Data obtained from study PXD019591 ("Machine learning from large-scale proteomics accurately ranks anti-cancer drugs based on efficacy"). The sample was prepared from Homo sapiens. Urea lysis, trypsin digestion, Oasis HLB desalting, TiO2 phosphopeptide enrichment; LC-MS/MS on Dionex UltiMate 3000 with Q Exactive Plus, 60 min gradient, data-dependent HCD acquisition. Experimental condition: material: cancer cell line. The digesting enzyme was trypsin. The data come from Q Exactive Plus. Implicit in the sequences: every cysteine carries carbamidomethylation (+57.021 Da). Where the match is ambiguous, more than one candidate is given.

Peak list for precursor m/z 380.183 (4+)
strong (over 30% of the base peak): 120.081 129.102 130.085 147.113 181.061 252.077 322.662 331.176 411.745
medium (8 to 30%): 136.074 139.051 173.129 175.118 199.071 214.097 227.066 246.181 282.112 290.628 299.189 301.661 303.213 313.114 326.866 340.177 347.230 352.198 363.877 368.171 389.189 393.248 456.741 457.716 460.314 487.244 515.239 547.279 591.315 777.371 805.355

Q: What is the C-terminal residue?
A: Lysine [K].

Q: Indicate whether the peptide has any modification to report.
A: Yes, the peptide has phosphorylation on S3.

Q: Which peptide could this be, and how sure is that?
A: EDS[Phospho]QRPGAHLTVK
ID confidence: high
Also possible: none close

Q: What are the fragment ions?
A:
129.102,y1-H2O
130.085,y1-NH3
147.113,y1
227.066,b2-H2O
246.181,y2
299.189,y5^2+
326.866,y9^3+
347.230,y3
352.198,int HLT
411.745,y8^2+
460.314,y4

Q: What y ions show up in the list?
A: y1, y2, y3, y4, y5, y8 and y9.